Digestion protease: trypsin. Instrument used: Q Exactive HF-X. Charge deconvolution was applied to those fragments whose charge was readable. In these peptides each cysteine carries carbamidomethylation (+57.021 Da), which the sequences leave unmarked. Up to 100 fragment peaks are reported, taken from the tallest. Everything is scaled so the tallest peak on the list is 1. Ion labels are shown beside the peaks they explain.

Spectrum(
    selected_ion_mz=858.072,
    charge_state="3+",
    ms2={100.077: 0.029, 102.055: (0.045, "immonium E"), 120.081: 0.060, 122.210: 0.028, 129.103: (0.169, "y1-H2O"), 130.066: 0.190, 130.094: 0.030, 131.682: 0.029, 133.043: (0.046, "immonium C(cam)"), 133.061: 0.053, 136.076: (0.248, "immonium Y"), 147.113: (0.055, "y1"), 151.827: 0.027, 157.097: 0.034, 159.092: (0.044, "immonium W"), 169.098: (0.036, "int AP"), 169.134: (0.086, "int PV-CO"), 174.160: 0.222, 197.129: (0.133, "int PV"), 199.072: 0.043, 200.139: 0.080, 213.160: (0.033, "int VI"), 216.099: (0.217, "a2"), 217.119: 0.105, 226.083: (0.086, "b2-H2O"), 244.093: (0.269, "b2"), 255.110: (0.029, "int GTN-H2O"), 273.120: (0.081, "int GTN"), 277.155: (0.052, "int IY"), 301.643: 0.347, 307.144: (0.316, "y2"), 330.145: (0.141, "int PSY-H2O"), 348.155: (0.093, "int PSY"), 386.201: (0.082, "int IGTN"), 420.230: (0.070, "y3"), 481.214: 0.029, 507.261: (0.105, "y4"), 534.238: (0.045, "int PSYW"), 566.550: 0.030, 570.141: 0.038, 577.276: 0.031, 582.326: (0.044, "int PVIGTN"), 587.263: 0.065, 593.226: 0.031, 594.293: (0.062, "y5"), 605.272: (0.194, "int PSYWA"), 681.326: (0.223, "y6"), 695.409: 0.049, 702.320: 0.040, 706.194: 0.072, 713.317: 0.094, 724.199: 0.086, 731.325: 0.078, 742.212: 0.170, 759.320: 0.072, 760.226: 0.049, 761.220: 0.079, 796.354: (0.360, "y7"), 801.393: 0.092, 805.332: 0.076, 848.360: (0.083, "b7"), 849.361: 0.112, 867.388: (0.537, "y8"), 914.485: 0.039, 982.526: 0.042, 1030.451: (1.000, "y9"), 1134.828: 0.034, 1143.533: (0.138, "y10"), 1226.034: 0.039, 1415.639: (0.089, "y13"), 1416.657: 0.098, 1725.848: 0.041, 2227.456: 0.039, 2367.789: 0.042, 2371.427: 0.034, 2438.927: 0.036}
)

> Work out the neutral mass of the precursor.
A neutral mass of 2571.194 Da follows from (m/z − 1.00728) × 3.

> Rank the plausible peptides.
NEPSYWAPVIGTNIYADSSSICK [firm]

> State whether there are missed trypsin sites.
Missed cleavages: none.